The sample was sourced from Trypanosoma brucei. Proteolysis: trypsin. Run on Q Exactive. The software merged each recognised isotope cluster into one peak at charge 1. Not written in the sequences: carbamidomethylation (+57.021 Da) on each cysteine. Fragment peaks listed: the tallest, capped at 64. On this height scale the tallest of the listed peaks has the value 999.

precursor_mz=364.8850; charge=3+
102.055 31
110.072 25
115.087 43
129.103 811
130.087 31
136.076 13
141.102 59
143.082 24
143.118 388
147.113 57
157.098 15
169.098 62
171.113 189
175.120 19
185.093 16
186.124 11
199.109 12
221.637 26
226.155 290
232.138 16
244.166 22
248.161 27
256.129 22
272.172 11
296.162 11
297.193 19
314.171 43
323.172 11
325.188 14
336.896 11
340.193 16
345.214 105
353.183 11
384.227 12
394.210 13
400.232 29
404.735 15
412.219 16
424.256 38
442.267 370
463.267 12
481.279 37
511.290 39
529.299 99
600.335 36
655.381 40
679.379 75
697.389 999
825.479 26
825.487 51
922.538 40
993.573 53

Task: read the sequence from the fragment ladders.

The precursor, m/z 364.8850 with charge state 3+, has neutral mass 1091.633 Da.

y series, read from the C-terminus, starting from water plus a proton (19.018):
y1 147.113: +128.095 = K
y2 248.161: +101.048 = T
y3 345.214: +97.053 = P
y4 442.267: +97.053 = P
y5 529.299: +87.032 = S
y6 600.335: +71.036 = A
y7 697.389: +97.054 = P
y8 825.487: +128.098 = K
y9 922.538: +97.051 = P
y10 993.573: +71.035 = A
From the final y ion to the full peptide (MH+): 99.07 = V

Sequence matched: VAPKPASPPTK (theoretical mass 1091.634 Da).

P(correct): 99%
Peak labels: y1 = 147.11 | y2 = 248.16 | y3 = 345.21 | y4 = 442.27 | y4^2 = 221.64 | y5 = 529.30 | y6 = 600.34 | y7 = 697.39 | y8 = 825.49 | y9 = 922.54 | y10 = 993.57 | b2 = 171.11 | y1-H2O = 129.10 | y1-NH3 = 130.09 | y4-H2O = 424.26 | y5-H2O = 511.29 | y7-H2O = 679.38 | y7-H2O^2 = 340.19 | y8-NH3^2 = 404.74 | a2 = 143.12 | internal AP-CO = 141.10 | internal SP-CO = 157.10 | internal AP = 169.10 | internal SP = 185.09 | internal PT = 199.11 | internal PK = 226.16 | internal PAS = 256.13 | internal PPT = 296.16 | internal APK = 297.19 | internal PASP = 353.18 | internal KPAS = 384.23 | internal PKPAS = 481.28